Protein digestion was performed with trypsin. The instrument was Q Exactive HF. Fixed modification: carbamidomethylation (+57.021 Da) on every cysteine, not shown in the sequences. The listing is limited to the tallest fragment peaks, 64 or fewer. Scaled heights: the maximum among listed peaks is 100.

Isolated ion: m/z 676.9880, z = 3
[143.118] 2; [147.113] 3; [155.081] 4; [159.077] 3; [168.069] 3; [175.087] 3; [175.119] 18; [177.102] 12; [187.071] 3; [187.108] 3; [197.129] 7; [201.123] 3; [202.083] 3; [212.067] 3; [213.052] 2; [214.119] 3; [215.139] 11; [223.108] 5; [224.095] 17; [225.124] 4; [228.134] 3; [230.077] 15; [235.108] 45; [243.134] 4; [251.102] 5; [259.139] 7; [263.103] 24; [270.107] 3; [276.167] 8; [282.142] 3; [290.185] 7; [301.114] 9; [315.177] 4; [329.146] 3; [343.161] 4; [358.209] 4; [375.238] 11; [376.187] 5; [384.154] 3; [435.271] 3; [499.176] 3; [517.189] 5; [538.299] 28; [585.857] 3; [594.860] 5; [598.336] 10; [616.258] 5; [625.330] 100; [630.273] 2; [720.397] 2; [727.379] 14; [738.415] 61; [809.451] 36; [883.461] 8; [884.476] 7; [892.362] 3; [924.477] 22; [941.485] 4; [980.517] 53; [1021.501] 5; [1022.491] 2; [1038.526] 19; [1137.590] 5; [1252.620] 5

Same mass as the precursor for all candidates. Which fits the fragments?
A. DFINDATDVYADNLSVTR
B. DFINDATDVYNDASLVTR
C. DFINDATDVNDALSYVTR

Answer: C (DFINDATDVNDALSYVTR). Tally of matched b and y ions: 9 for A, 9 for B and 14 for C.

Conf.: 0.99
Labelled peaks:
- 159.077: internal-DA-CO
- 175.119: y1
- 187.071: internal-DA
- 201.123: internal-LS
- 202.083: internal-ND-CO
- 214.119: internal-VN
- 223.108: internal-SY-CO
- 228.134: internal-IN
- 230.077: internal-ND
- 235.108: a2
- 251.102: internal-SY
- 259.139: y2-NH3
- 263.103: b2
- 276.167: y2
- 301.114: internal-NDA
- 329.146: internal-DVN
- 343.161: internal-IND
- 358.209: y3-NH3
- 375.238: y3
- 376.187: b3
- 538.299: y4
- 625.330: y5
- 720.397: y6-H2O
- 738.415: y6
- 809.451: y7
- 892.362: b8
- 924.477: y8
- 1021.501: y9-NH3
- 1038.526: y9
- 1137.590: y10
- 1252.620: y11